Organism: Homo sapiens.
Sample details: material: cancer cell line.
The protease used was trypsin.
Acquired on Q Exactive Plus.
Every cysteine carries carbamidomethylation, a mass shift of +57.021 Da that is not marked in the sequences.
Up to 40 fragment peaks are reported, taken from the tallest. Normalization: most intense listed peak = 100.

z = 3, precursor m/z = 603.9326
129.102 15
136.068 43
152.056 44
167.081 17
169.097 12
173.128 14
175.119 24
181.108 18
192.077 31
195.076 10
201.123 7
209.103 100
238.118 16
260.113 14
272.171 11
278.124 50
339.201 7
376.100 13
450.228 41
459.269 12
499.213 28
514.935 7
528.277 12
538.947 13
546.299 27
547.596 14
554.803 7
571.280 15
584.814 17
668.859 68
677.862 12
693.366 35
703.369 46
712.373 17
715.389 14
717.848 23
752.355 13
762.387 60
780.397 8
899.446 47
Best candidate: AHS[+79.9663]PALGVHS[+79.9663]FSGVQR
Probability: 0.99
Formula: C72H114N24O27P2
Calculated monoisotopic mass: 1808.7760 Da
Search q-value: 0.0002
Protein match: Anaphase-promoting complex subunit 1 (ANAPC1, Q9H1A4)
Species: Homo sapiens
Precursor neutral mass: 1808.776 Da
Identified fragments: y1 +R at 175.119, y4 +GVQ at 459.269, y5 +S at 546.299, y6 +F at 693.366, y8 2+ +HS[+79.9663] at 499.213, y13 2+ at 717.848, b2 +AH at 209.103, b3 +S[+79.9663] at 376.100, y7-H3PO4 at 762.387, y8-H3PO4 at 899.446, y8-H3PO4 2+ at 450.228, y10-H3PO4 2+ at 528.277, y11-H3PO4 2+ at 584.814, y13-H3PO4 2+ at 668.859, y14-H3PO4 2+ at 752.355, b3-H3PO4 at 278.124, b8-H3PO4 at 715.389, a2 at 181.108, PA internal at 169.097, PALG internal at 339.201